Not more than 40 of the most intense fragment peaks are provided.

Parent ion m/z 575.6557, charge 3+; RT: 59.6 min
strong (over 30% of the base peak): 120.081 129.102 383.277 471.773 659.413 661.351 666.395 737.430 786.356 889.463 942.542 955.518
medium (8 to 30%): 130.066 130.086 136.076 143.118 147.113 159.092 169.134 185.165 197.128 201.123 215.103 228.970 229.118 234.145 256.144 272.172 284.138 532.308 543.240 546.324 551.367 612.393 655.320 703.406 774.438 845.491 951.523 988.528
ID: RLLPAN(deam)AVDLENALSK, 0.99
Chemical formula: C75H129N21O25; Monoisotopic mass: 1723.9468 Da; Share of listed intensity explained: 53%; Bonds covered: 10 of 15; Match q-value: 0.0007; Measured neutral mass: 1723.945 Da
Ion assignments: 129.102 = y1-H2O+, 130.086 = y1-NH3+, 147.113 = y1+, 201.123 = y4-NH3++, 215.103 = internal-VD, 229.118 = internal-DL, 234.145 = y2+, 383.277 = b3+, 532.308 = y5+, 551.367 = b5+, 661.351 = y6+, 666.395 = b6+, 737.430 = b7+, 774.438 = y7+, 889.463 = y8+, 951.523 = b9+, 988.528 = y9+

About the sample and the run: Conditions of this sample: organism: Metallosphaera javensis; material: whole cells; treatment: none (host monoculture). Digestion enzyme: trypsin. Acquisition: HCD on Orbitrap Exploris 480.